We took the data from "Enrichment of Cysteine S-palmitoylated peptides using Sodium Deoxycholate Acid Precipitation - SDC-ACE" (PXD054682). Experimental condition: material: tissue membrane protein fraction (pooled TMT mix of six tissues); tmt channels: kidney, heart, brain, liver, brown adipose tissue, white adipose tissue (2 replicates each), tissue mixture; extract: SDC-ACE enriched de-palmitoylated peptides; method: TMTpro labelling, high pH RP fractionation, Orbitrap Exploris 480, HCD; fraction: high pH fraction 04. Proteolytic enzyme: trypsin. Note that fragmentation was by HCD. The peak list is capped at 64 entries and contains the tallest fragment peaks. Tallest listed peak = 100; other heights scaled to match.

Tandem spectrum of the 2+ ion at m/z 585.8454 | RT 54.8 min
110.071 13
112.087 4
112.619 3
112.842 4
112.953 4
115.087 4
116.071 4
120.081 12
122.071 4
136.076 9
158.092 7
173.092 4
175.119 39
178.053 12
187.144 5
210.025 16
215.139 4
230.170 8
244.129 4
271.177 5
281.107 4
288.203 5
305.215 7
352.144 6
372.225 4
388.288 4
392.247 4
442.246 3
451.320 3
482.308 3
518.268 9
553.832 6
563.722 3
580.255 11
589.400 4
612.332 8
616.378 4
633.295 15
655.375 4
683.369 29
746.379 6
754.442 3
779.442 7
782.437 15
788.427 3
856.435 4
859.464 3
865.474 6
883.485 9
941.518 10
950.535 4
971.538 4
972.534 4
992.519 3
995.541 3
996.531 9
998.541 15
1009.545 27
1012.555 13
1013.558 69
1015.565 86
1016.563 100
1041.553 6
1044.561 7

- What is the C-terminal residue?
  R = arginine.

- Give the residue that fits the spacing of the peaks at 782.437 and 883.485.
  The distance between the peaks is 101.048, which fits the residue mass of threonine (T), 101.048.

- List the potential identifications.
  {"[TMTpro]-SYGAVTLR": "99%"}

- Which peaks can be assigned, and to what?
  112.087 → imm R-NH3
136.076 → imm Y
158.092 → y1-NH3
175.119 → y1
271.177 → y2-NH3
288.203 → y2
305.215 → tag ion
372.225 → y3-NH3
392.247 → b1
612.332 → b3
616.378 → y6
655.375 → a4
683.369 → b4
754.442 → a5
779.442 → y7
782.437 → b5
865.474 → b6-H2O
883.485 → b6